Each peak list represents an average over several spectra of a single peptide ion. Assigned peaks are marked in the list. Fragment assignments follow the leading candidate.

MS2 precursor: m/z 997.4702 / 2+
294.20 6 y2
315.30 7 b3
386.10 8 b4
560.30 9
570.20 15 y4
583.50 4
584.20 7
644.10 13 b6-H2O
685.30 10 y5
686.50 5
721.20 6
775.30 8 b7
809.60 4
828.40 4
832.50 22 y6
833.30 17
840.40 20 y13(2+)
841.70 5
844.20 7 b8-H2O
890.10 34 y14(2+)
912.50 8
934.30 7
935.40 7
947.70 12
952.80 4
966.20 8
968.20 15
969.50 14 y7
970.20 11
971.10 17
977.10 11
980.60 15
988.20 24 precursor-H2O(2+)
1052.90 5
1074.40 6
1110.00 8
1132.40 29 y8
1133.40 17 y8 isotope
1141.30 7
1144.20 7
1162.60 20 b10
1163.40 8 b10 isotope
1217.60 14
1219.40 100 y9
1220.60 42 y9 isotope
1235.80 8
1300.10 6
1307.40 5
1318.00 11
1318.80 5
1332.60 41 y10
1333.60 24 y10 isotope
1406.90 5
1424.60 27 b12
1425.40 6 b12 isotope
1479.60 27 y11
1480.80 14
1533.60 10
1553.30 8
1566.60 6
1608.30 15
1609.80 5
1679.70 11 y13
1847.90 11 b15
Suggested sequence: SQVAEFISYHFDEFFK (99%)
PTMs: none; Formula: C96H128N20O27; Monoisotopic mass: 1992.9258 Da; Explained intensity: 63%; Bonds covered: 13 of 15; Protein: Mo25-like protein (pmo25, Q9P7Q8); Protein positions: 193-208; Protein's organism: Schizosaccharomyces pombe; Order not fixed by the main ion series: S1-Q2, E13-F14

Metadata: Biological source: Schizosaccharomyces pombe. MS2 fragmentation method: CID. Fragment masses are of low resolution, good to about 0.5 m/z.